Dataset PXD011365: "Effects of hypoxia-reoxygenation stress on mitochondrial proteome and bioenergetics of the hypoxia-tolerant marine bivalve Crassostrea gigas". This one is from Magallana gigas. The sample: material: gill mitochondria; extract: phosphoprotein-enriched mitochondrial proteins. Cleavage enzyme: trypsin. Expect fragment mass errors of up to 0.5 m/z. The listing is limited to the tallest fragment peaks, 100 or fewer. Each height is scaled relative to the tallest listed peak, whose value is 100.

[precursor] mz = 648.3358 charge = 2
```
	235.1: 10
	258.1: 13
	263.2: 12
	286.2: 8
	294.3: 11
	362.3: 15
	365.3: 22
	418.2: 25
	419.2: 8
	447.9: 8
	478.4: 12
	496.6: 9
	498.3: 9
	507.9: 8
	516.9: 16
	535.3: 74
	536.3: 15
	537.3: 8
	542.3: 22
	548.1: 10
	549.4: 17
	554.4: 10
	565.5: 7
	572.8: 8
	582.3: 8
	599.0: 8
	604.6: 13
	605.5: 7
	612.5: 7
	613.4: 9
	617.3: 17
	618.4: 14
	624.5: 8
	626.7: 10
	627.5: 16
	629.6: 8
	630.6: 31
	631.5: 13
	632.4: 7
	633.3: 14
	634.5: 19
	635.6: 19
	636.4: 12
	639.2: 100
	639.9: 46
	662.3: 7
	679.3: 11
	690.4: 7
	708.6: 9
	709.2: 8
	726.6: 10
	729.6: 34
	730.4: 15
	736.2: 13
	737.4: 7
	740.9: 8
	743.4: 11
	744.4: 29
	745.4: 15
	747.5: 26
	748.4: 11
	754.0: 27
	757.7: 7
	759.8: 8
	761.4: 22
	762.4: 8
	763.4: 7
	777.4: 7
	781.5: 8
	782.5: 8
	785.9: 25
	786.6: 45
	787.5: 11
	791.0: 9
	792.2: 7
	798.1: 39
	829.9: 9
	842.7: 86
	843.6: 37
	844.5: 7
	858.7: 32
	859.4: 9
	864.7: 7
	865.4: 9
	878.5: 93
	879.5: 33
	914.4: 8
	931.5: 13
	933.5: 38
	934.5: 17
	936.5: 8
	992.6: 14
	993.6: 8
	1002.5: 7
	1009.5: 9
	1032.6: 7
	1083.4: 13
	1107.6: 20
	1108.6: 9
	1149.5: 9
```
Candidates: {"STDNPFVGLAFK": 0.99}
PTMs: none
Molecular formula: C60H90N14O18
Intensity explained: 34%
Backbone bonds with an ion: 10 of 11
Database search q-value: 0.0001
Observed mass: 1294.657 Da
Annotation: 294.3 (y2 +FK), 365.3 (y3 +A), 478.4 (y4 +L), 535.3 (y5 +G), 634.5 (y6 +V), 781.5 (y7 +F), 878.5 (y8 +P), 992.6 (y9 +N), 1107.6 (y10 +D), 554.4 (y10++), 418.2 (b4), 662.3 (b6 +PF), 761.4 (b7 +V), 931.5 (b9 +GL), 1002.5 (b10 +A), 1149.5 (b11 +F), 286.2 (b3-H2O), 498.3 (b5-NH3), 743.4 (b7-H2O), 914.4 (b9-NH3), 639.2 (precursor-H2O++), 419.2 (b4 13C), 536.3 (y5 13C), 762.4 (b7 13C), 879.5 (y8 13C), 993.6 (y9 13C), 1108.6 (y10 13C)